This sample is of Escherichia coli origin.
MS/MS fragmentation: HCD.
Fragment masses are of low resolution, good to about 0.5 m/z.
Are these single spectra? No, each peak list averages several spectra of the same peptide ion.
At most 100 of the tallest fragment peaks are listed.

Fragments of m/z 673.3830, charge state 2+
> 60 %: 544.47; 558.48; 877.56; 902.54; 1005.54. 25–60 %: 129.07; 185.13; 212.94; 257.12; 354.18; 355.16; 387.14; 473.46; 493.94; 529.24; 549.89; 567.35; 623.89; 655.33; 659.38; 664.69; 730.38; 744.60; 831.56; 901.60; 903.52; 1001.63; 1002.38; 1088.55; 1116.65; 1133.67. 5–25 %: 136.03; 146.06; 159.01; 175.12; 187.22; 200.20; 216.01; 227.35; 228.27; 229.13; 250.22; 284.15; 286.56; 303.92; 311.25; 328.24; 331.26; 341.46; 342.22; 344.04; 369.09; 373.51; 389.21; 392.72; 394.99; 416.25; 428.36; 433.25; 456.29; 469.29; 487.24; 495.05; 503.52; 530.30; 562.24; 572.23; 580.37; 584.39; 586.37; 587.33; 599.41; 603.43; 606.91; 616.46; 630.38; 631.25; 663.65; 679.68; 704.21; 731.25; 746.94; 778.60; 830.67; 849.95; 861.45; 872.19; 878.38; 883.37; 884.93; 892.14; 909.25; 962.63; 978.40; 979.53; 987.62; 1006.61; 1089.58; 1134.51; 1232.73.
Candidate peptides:
- LVQQFADAGIRK, probability 0.99
Chemical formula: C60H100N18O17 | Theoretical neutral mass: 1344.7514 Da | Explained intensity: 33% | Cleavages seen: 9 of 11 | Residues the ladder does not order: I10-K12
Peak identities: 416.25 -> y3; 473.46 -> y4; 544.47 -> y5; 659.38 -> y6; 730.38 -> y7; 877.56 -> y8; 1005.54 -> y9; 503.52 -> y9++; 1133.67 -> y10; 567.35 -> y10++; 1232.73 -> y11; 212.94 -> b2; 469.29 -> b4; 616.46 -> b5; 129.07 -> y1-H2O; 456.29 -> y4-NH3; 1116.65 -> y10-NH3; 599.41 -> b5-NH3; 185.13 -> a2; 664.69 -> prec-H2O++; 731.25 -> y7 iso1; 878.38 -> y8 iso1; 1006.61 -> y9 iso1; 1134.51 -> y10 iso1